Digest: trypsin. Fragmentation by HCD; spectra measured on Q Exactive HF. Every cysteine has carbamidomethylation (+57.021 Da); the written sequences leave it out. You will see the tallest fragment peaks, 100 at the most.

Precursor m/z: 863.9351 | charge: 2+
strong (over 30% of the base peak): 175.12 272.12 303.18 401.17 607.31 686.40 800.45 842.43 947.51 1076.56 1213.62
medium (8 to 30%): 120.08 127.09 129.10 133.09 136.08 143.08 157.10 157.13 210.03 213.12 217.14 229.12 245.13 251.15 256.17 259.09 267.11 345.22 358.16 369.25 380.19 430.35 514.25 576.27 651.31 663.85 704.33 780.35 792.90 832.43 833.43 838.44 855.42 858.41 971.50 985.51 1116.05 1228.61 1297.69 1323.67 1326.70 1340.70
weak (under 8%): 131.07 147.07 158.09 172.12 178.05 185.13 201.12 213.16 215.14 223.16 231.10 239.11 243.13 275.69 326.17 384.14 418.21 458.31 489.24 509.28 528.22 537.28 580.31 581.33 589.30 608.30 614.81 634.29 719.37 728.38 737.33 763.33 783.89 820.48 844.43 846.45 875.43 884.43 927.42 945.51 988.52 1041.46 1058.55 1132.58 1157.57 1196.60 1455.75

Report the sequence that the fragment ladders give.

Since the precursor at m/z 863.9351 has charge 2+, its neutral mass is 1725.856 Da.

We read the y series from the C-terminus, starting from water plus a proton (19.018):
y1 175.12: +156.10 = R
y3 345.22: +170.10 = a gap that may be A + V, or G + L/I (this step gives no order)
y4 458.31: +113.09 = L/I
y6 686.40: +228.09 = a gap that may be M + P, or N + N (this step gives no order)
y7 800.45: +114.05 = N
y8 947.51: +147.06 = F
y9 1076.56: +129.05 = E
y10 1213.62: +137.06 = H
y11 1326.70: +113.08 = L/I
y12 1455.75: +129.05 = E
From the last y ion to the intact peptide (MH+): 271.11 = a gap that may be D + R (this step gives no order)

Series: b; read from: N-terminus; start: a proton (1.007):
b 143.08: +142.07 = perhaps A + A
b 272.12: +129.04 = E
b 401.17: +129.05 = E
b 514.25: +113.08 = L/I
b 651.31: +137.06 = H
b 780.35: +129.04 = E
b 927.42: +147.07 = F
b 1041.46: +114.04 = N

Partial sequence: <gap 142.07>EELHEFN<gap 228.09>L<gap 170.10>R. I and L are not distinguished.

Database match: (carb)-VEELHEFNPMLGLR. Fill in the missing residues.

142.07 Da is (carb)-V, whose residues add up to 142.074.
228.09 Da is PM, whose residues add up to 228.093.
170.10 Da is GL, whose residues add up to 170.106.
Peptide mass: 1725.851 Da (calculated).

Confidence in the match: 85%
Peaks accounted for:
immonium F: 120.08
b1: 143.08
y1-NH3: 158.09
y1: 175.12
int EL-CO: 215.14
int ML-CO: 217.14
int LH-CO: 223.16
int EE-CO: 231.10
int HE-CO: 239.11
int EL: 243.13
int ML: 245.13
int LH: 251.15
int EE: 259.09
int HE: 267.11
b2: 272.12
y3: 345.22
int ELH: 380.19
b3: 401.17
y4: 458.31
b4: 514.25
int HEFN: 528.22
y10(2+): 607.31
b5: 651.31
y11(2+): 663.85
y6: 686.40
y12-H2O(2+): 719.37
y12(2+): 728.38
b6: 780.35
y13-H2O(2+): 783.89
y13(2+): 792.90
y7: 800.45
p-NH3(2+): 855.42
b7: 927.42
y8: 947.51
b8: 1041.46
y9-H2O: 1058.55
y9: 1076.56
y10-NH3: 1196.60
y10: 1213.62
y11: 1326.70
y12: 1455.75